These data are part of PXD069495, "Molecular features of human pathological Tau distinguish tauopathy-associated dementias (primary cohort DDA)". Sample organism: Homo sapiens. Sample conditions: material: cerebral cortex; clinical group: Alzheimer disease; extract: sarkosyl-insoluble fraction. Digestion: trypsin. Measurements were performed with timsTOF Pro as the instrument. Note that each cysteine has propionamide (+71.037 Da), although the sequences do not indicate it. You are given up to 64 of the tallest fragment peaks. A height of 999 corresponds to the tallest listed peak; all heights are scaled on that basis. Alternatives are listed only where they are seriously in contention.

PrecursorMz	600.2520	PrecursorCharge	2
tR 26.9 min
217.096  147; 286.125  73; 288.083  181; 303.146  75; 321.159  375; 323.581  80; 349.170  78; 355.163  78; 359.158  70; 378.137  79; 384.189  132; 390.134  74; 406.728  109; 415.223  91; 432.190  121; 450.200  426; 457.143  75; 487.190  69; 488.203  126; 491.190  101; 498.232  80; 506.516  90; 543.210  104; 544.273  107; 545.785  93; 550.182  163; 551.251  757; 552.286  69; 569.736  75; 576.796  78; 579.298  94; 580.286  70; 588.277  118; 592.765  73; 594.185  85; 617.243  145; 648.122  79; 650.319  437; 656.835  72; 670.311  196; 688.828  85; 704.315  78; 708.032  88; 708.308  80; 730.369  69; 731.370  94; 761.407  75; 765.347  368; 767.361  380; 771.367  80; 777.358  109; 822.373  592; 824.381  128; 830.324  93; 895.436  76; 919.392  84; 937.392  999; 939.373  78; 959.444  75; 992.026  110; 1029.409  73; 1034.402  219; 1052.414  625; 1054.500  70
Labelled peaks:
mz,ion
321.159,y2
450.200,y3
551.251,y4
650.319,y5
765.347,y6
822.373,y7
937.392,y8
1052.414,y9
550.182,b5
432.190,y3-H2O
919.392,y8-H2O
1034.402,y9-H2O
288.083,int DDG
Candidate: FDDGDVTECK
Estimated probability: 99%
Modifications: only the fixed ones
Formula: C49H74N12O21S
Theoretical neutral mass: 1198.4812 Da
Explained intensity: 52%
Order taken from the database: C9-K10